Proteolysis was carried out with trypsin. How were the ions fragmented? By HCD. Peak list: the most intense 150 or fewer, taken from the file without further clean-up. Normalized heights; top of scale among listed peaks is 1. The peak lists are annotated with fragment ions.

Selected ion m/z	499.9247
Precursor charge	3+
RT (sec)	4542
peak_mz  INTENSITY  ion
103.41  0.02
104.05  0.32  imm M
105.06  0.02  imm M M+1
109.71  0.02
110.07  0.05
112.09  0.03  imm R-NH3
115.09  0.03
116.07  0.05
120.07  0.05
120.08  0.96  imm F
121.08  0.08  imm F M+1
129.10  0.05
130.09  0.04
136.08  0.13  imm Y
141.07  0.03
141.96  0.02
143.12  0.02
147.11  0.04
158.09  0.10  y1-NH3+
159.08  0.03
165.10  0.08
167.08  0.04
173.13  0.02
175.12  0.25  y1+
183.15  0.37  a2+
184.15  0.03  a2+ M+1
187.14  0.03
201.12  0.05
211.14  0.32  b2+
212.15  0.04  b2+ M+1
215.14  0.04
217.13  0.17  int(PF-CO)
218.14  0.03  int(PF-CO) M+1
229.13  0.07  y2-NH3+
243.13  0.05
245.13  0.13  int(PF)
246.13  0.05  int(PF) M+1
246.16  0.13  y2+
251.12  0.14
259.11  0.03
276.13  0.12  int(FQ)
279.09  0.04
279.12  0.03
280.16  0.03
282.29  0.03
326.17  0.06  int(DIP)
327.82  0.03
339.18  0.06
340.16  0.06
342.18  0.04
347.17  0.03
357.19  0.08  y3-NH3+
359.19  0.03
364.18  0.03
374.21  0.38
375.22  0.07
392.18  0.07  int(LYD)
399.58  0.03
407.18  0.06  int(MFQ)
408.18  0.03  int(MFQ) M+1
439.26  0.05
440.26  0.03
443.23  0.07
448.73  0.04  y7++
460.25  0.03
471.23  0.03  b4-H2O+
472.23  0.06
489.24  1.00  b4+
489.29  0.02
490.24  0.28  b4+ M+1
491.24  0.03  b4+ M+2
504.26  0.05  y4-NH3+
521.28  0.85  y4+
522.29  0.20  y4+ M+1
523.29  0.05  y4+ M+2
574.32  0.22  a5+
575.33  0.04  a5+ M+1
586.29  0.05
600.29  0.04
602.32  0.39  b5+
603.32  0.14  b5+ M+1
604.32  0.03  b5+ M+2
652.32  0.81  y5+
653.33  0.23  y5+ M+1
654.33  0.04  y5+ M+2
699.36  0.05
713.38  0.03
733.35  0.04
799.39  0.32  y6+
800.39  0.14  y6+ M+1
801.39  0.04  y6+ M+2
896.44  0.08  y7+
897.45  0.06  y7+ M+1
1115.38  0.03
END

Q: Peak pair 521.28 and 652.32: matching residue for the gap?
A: The spacing comes out at 131.04. That corresponds to methionine (M), residue mass 131.04.

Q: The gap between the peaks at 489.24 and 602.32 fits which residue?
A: Measured gap 113.08 versus residue mass 113.08: a match to leucine or isoleucine (L/I).

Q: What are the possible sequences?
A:
1. PLYDIPFMFQAR, probability 0.99

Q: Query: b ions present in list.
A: b2, b4 and b5.

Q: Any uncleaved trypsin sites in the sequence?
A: There are none.

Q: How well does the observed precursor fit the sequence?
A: theoretical_mz=499.9235; error=+2.4 ppm.